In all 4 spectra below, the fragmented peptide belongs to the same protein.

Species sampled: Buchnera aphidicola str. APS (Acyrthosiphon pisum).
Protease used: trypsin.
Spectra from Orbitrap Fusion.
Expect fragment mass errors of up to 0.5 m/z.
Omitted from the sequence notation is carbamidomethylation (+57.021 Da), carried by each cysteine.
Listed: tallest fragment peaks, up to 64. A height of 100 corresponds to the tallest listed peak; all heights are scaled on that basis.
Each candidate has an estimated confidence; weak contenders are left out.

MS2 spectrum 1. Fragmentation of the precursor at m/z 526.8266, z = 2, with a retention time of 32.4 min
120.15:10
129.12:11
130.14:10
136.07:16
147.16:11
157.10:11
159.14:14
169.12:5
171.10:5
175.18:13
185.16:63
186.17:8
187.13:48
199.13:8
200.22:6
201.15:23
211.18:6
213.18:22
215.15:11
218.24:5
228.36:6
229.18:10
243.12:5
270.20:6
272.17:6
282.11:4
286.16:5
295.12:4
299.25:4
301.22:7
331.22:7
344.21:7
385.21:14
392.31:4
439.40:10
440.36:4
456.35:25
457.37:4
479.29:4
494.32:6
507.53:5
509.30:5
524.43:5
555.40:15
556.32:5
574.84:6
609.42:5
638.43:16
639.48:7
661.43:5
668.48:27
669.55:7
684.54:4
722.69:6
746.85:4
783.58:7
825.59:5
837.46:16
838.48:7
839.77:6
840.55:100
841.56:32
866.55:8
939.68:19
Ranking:
1. IVGDIVPLAR 0.99
Interpreted peaks:
120.15:10 = unknown
129.12:11 = unknown
130.14:10 = unknown
136.07:16 = unknown
147.16:11 = unknown
157.10:11 = y1-H2O+
159.14:14 = unknown
169.12:5 = unknown
171.10:5 = unknown
175.18:13 = y1+
185.16:63 = a2+
186.17:8 = unknown
187.13:48 = unknown
199.13:8 = unknown
200.22:6 = unknown
201.15:23 = unknown
211.18:6 = unknown
213.18:22 = b2+
215.15:11 = unknown
218.24:5 = unknown
228.36:6 = unknown
229.18:10 = y2-NH3+
243.12:5 = unknown
270.20:6 = b3+
272.17:6 = unknown
282.11:4 = unknown
286.16:5 = unknown
295.12:4 = unknown
299.25:4 = unknown
301.22:7 = unknown
331.22:7 = unknown
344.21:7 = unknown
385.21:14 = b4+
392.31:4 = y7++
439.40:10 = y4-NH3+
440.36:4 = y4-NH3+ isotope
456.35:25 = y4+
457.37:4 = y4+ isotope
479.29:4 = unknown
494.32:6 = unknown
507.53:5 = unknown
509.30:5 = unknown
524.43:5 = unknown
555.40:15 = y5+
556.32:5 = y5+ isotope
574.84:6 = unknown
609.42:5 = unknown
638.43:16 = unknown
639.48:7 = unknown
661.43:5 = unknown
668.48:27 = y6+
669.55:7 = y6+ isotope
684.54:4 = unknown
722.69:6 = unknown
746.85:4 = unknown
783.58:7 = y7+
825.59:5 = unknown
837.46:16 = unknown
838.48:7 = unknown
839.77:6 = unknown
840.55:100 = y8+
841.56:32 = y8+ isotope
866.55:8 = unknown
939.68:19 = y9+

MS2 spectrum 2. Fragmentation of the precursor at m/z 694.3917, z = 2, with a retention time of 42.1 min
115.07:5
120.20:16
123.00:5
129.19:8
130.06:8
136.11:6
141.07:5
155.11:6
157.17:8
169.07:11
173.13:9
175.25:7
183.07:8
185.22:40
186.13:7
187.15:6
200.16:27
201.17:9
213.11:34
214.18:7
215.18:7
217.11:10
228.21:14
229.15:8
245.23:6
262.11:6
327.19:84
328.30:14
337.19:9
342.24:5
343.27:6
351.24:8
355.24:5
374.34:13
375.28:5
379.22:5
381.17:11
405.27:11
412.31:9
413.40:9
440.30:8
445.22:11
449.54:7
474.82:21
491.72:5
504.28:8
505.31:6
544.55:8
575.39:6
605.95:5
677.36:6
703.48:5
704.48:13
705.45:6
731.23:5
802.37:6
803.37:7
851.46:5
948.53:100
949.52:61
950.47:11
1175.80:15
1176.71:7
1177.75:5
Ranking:
1. VINIPFCVAGGIK 0.99
Interpreted peaks:
115.07:5 = unknown
120.20:16 = imm(F)
123.00:5 = unknown
129.19:8 = y1-H2O+
130.06:8 = y1-NH3+
136.11:6 = unknown
141.07:5 = unknown
155.11:6 = unknown
157.17:8 = unknown
169.07:11 = unknown
173.13:9 = unknown
175.25:7 = unknown
183.07:8 = unknown
185.22:40 = a2+
186.13:7 = unknown
187.15:6 = unknown
200.16:27 = unknown
201.17:9 = unknown
213.11:34 = b2+
214.18:7 = unknown
215.18:7 = unknown
217.11:10 = unknown
228.21:14 = unknown
229.15:8 = unknown
245.23:6 = unknown
262.11:6 = unknown
327.19:84 = b3+
328.30:14 = unknown
337.19:9 = unknown
342.24:5 = unknown
343.27:6 = unknown
351.24:8 = unknown
355.24:5 = unknown
374.34:13 = y4+
375.28:5 = unknown
379.22:5 = unknown
381.17:11 = unknown
405.27:11 = unknown
412.31:9 = a4+
413.40:9 = unknown
440.30:8 = b4+
445.22:11 = y5+
449.54:7 = unknown
474.82:21 = y9++
491.72:5 = unknown
504.28:8 = unknown
505.31:6 = unknown
544.55:8 = y6+
575.39:6 = unknown
605.95:5 = unknown
677.36:6 = unknown
703.48:5 = unknown
704.48:13 = y7+
705.45:6 = y7+ isotope
731.23:5 = unknown
802.37:6 = unknown
803.37:7 = unknown
851.46:5 = y8+
948.53:100 = y9+
949.52:61 = y9+ isotope
950.47:11 = unknown
1175.80:15 = y11+
1176.71:7 = y11+ isotope
1177.75:5 = unknown

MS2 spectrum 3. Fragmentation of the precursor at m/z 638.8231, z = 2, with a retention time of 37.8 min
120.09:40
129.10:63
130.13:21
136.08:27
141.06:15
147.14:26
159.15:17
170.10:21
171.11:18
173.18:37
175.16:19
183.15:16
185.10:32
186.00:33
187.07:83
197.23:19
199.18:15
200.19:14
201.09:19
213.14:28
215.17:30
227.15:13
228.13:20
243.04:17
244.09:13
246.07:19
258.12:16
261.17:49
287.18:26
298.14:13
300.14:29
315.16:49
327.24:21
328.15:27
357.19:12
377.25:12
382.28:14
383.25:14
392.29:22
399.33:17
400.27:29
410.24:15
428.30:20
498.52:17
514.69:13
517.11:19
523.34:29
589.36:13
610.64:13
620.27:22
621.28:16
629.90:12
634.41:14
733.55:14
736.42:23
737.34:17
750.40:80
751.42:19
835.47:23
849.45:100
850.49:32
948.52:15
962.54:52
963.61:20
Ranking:
1. GAGEIVLNMMNK 0.99
Interpreted peaks:
120.09:40 = unknown
129.10:63 = b2+
130.13:21 = unknown
136.08:27 = unknown
141.06:15 = unknown
147.14:26 = y1+
159.15:17 = unknown
170.10:21 = unknown
171.11:18 = unknown
173.18:37 = unknown
175.16:19 = unknown
183.15:16 = unknown
185.10:32 = unknown
186.00:33 = b3+
187.07:83 = unknown
197.23:19 = unknown
199.18:15 = unknown
200.19:14 = unknown
201.09:19 = unknown
213.14:28 = unknown
215.17:30 = unknown
227.15:13 = unknown
228.13:20 = unknown
243.04:17 = unknown
244.09:13 = unknown
246.07:19 = unknown
258.12:16 = unknown
261.17:49 = y2+
287.18:26 = a4+
298.14:13 = unknown
300.14:29 = unknown
315.16:49 = b4+
327.24:21 = unknown
328.15:27 = unknown
357.19:12 = unknown
377.25:12 = unknown
382.28:14 = unknown
383.25:14 = unknown
392.29:22 = y3+
399.33:17 = unknown
400.27:29 = a5+
410.24:15 = b5-H2O+
428.30:20 = b5+
498.52:17 = unknown
514.69:13 = unknown
517.11:19 = unknown
523.34:29 = y4+
589.36:13 = unknown
610.64:13 = unknown
620.27:22 = y5-NH3+
621.28:16 = unknown
629.90:12 = precursor-H2O++
634.41:14 = unknown
733.55:14 = unknown
736.42:23 = b8-H2O+
737.34:17 = unknown
750.40:80 = y6+
751.42:19 = y6+ isotope
835.47:23 = unknown
849.45:100 = y7+
850.49:32 = y7+ isotope
948.52:15 = unknown
962.54:52 = y8+
963.61:20 = y8+ isotope

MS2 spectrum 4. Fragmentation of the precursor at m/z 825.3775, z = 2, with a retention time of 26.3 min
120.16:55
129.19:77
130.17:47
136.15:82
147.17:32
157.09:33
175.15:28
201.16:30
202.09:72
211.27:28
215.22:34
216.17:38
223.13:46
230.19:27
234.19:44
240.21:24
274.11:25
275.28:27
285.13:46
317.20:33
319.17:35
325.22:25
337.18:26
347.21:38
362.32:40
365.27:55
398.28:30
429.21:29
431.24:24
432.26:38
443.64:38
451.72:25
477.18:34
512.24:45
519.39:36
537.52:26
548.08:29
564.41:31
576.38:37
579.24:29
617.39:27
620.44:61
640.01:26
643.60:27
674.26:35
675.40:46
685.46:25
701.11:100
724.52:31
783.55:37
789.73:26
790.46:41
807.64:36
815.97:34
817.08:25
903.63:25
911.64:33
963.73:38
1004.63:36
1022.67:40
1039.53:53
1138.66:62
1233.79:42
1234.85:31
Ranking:
1. NSYM[Oxidation]VQQYTGDISK 0.99
Interpreted peaks:
120.16:55 = unknown
129.19:77 = y1-H2O+
130.17:47 = unknown
136.15:82 = imm(Y)
147.17:32 = y1+
157.09:33 = unknown
175.15:28 = unknown
201.16:30 = unknown
202.09:72 = b2+
211.27:28 = unknown
215.22:34 = unknown
216.17:38 = unknown
223.13:46 = unknown
230.19:27 = unknown
234.19:44 = y2+
240.21:24 = unknown
274.11:25 = unknown
275.28:27 = unknown
285.13:46 = unknown
317.20:33 = unknown
319.17:35 = unknown
325.22:25 = unknown
337.18:26 = a3+
347.21:38 = y3+ or b3-H2O+
362.32:40 = unknown
365.27:55 = b3+
398.28:30 = unknown
429.21:29 = unknown
431.24:24 = unknown
432.26:38 = unknown
443.64:38 = unknown
451.72:25 = unknown
477.18:34 = unknown
512.24:45 = b4+
519.39:36 = y5+
537.52:26 = unknown
548.08:29 = unknown
564.41:31 = unknown
576.38:37 = unknown
579.24:29 = unknown
617.39:27 = unknown
620.44:61 = y6+
640.01:26 = unknown
643.60:27 = y11++
674.26:35 = unknown
675.40:46 = unknown
685.46:25 = unknown
701.11:100 = unknown
724.52:31 = unknown
783.55:37 = y7+
789.73:26 = unknown
790.46:41 = unknown
807.64:36 = unknown
815.97:34 = unknown
817.08:25 = unknown
903.63:25 = unknown
911.64:33 = y8+
963.73:38 = unknown
1004.63:36 = unknown
1022.67:40 = unknown
1039.53:53 = y9+
1138.66:62 = y10+
1233.79:42 = unknown
1234.85:31 = unknown

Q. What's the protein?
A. Imidazole glycerol phosphate synthase subunit HisF (hisF, P57206).

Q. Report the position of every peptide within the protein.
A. IVGDIVPLAR (28-37), VINIPFCVAGGIK (72-84), NSYMVQQYTGDISK (138-151), GAGEIVLNMMNK (170-181).

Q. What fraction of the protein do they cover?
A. 19% coverage, from 49 of 258 residues.